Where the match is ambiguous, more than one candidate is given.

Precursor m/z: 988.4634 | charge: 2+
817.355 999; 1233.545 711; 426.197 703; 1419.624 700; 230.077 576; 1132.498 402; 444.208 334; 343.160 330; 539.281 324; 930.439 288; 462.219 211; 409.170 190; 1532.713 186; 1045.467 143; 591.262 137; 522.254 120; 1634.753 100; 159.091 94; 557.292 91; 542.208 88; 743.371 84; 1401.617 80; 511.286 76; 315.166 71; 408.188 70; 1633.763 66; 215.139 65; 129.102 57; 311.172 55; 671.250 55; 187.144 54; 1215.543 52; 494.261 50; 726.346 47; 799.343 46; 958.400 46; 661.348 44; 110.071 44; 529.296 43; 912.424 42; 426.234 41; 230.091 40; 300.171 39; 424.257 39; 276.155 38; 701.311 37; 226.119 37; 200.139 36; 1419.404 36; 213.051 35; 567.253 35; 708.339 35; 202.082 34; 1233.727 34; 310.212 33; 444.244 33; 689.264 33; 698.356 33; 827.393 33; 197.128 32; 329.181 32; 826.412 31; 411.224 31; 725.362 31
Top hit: DNLTLWTSDLPEEGEEK
Probability correct: 0.99
Close rivals: -
Chemical formula: C85H130N20O34
Calculated monoisotopic mass: 1974.9058 Da
Error: +3.2 ppm
Bond coverage: 12 of 16
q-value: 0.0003
Residues the ladder does not order: D1-N2, P11-E12, G14-E15, E16-K17
Peak assignments:
817.355 999 y7; 1233.545 711 y11; 426.197 703 b4-H2O; 1419.624 700 y12; 230.077 576 b2; 1132.498 402 y10; 444.208 334 b4; 343.160 330 b3; 539.281 324 b5-H2O; 930.439 288 y8; 462.219 211 y4; 409.170 190 unassigned; 1532.713 186 y13; 1045.467 143 y9; 591.262 137 y5; 522.254 120 unassigned; 1634.753 100 y14 iso1; 159.091 94 W immonium; 557.292 91 b5; 542.208 88 internal PEEGE; 743.371 84 b6; 1401.617 80 y12-H2O; 511.286 76 unassigned; 315.166 71 a3; 408.188 70 unassigned; 1633.763 66 y14; 215.139 65 internal LT; 129.102 57 y1-H2O; 311.172 55 internal NLT-H2O; 671.250 55 internal PEEGEE; 187.144 54 internal LT-CO; 1215.543 52 y11-H2O; 494.261 50 unassigned; 726.346 47 b6-NH3; 799.343 46 y7-H2O; 958.400 46 unassigned; 661.348 44 unassigned; 110.071 44 unassigned; 529.296 43 a5; 912.424 42 y8-H2O; 426.234 41 unassigned; 230.091 40 unassigned; 300.171 39 internal LW; 424.257 39 unassigned; 276.155 38 y2; 701.311 37 y12-H2O++; 226.119 37 unassigned; 200.139 36 unassigned; 1419.404 36 unassigned; 213.051 35 b2-NH3; 567.253 35 unassigned; 708.339 35 unassigned; 202.082 34 a2; 1233.727 34 unassigned; 310.212 33 unassigned; 444.244 33 unassigned; 689.264 33 unassigned; 698.356 33 unassigned; 827.393 33 b7-NH3; 197.128 32 internal LT-H2O; 329.181 32 internal NLT; 826.412 31 b7-H2O; 411.224 31 unassigned; 725.362 31 b6-H2O

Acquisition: Conditions of this sample: organism: Brassica napus; material: rapeseed protein isolate; extract: alkaline extraction, acid precipitation, soluble at pH 7.2, ultrafiltration 3 kDa. Protease used: trypsin. Recorded with HCD fragmentation (instrument: Orbitrap Exploris 480).